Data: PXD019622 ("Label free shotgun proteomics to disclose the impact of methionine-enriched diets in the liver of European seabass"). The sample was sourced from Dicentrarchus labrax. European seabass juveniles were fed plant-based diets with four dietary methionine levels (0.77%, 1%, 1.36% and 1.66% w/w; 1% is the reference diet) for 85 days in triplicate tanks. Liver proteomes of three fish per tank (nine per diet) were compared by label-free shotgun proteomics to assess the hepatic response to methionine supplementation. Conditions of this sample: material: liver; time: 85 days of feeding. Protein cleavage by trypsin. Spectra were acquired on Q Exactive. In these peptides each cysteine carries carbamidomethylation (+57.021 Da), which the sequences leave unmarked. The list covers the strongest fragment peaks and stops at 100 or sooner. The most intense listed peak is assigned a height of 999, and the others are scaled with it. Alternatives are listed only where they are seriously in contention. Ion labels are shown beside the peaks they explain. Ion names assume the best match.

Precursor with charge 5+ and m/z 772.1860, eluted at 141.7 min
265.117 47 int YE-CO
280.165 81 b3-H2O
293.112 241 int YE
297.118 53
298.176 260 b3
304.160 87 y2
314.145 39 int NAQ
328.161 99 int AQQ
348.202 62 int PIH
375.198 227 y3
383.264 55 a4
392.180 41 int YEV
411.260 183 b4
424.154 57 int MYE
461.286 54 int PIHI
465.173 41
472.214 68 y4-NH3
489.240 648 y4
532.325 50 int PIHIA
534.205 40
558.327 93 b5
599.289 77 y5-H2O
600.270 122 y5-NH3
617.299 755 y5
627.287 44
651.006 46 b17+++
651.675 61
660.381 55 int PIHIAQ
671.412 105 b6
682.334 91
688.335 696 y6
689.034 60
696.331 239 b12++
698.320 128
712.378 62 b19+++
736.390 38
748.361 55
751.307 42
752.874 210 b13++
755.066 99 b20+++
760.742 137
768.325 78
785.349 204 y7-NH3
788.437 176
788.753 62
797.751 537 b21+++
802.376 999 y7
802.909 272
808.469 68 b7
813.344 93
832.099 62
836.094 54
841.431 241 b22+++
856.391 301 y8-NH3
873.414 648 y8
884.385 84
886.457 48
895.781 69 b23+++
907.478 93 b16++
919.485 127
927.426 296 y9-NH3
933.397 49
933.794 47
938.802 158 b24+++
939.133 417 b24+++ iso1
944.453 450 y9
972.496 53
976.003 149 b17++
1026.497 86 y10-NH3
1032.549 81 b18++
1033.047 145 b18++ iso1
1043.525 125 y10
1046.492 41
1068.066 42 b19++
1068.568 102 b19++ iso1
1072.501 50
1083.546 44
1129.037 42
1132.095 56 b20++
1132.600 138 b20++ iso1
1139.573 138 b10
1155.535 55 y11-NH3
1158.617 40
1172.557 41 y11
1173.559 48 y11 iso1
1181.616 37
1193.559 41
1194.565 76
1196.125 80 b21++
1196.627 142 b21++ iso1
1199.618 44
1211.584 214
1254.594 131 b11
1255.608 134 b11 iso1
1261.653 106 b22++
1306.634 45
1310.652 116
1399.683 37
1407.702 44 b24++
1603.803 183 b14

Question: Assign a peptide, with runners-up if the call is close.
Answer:
1. SPILFLHSEDDHLVPIHIAQQMYEVAANAQNAER: 99%

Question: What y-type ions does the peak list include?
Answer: y2, y3, y4, y5, y6, y7, y8, y9, y10 and y11.

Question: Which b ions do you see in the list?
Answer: b3, b4, b5, b6, b7, b10, b11, b12, b13, b14, b16, b17, b18, b19, b20, b21, b22, b23 and b24.